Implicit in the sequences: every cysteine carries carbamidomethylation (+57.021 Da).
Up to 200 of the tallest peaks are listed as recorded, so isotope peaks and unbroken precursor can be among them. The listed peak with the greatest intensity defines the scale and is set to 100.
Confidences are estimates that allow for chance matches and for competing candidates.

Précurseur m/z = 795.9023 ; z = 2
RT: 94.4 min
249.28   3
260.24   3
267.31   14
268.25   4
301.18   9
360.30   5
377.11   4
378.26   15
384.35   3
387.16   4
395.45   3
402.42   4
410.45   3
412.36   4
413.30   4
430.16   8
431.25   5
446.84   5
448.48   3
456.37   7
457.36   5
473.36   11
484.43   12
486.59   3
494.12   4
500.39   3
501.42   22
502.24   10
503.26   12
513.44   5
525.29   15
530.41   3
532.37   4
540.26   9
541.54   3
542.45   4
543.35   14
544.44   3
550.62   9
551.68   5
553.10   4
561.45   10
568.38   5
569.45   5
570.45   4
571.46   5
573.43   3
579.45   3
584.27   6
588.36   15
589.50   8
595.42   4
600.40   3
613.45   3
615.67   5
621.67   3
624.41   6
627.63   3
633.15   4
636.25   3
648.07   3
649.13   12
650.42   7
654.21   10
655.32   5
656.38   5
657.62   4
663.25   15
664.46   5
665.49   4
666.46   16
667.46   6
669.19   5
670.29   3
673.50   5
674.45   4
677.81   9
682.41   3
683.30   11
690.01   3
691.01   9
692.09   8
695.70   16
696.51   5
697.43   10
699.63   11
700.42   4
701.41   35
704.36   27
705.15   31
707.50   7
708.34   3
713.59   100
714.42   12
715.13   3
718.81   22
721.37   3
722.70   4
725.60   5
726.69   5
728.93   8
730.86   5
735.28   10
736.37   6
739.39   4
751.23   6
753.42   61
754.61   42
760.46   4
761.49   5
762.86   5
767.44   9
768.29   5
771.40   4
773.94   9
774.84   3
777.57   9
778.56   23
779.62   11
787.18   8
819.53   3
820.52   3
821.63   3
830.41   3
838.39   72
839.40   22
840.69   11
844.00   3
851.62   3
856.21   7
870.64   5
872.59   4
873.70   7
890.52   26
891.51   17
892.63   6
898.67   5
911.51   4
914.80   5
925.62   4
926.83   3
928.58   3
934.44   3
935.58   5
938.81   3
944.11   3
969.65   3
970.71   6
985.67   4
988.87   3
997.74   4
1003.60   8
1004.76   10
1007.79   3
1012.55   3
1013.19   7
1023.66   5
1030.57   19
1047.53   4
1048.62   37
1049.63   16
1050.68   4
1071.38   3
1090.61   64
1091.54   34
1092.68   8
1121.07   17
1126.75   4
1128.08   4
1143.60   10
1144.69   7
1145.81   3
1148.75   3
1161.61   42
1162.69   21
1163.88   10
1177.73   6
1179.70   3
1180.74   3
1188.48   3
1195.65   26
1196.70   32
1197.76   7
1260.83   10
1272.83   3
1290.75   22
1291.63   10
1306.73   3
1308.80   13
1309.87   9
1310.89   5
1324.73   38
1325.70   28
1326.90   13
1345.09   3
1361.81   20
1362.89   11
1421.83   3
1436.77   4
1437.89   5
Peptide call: GPQFASLHPLFETF - 99%
Mods: none; Theoretical neutral mass: 1589.7878 Da; From protein: Dps family protein (MXAN_1562, Q1DC09); Residues: 43-56; Measured neutral mass: 1589.790 Da; Cleavage: one end was not made by the enzyme; Residues the ladder does not order: none
Peak assignments:
y2	267.31
y3-H2O	378.26
b4-NH3	413.30
b4	430.16
a5	473.36
b5	501.42
b5 isotope	502.24
y4-H2O	525.29
y4	543.35
y4 isotope	544.44
b6	588.36
b6 isotope	589.50
y5	656.38
b7-H2O	683.30
b7	701.41
b13++	713.59
y6	753.42
y13++	767.44
p-H2O++	787.18
b8-H2O	820.52
b8	838.39
b8 isotope	839.40
y7	890.52
y7 isotope	891.51
b9	935.58
y8	1003.60
b10-H2O	1030.57
b10	1048.62
b10 isotope	1049.63
y9	1090.61
y9 isotope	1091.54
y10-H2O	1143.60
y10-H2O isotope	1144.69
y10	1161.61
y10 isotope	1162.69
b11-H2O	1177.73
b11	1195.65
b12-H2O	1306.73
y11	1308.80
y11 isotope	1309.87
b12	1324.73
b12 isotope	1325.70
y12	1436.77
y12 isotope	1437.89

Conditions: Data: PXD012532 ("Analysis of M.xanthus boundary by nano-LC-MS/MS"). Source species: Myxococcus xanthus DK 1622. Cleavage enzyme: trypsin. Mass spectrometer LTQ Orbitrap Velos, fragmentation CID. Fragment tolerance: 0.5 m/z.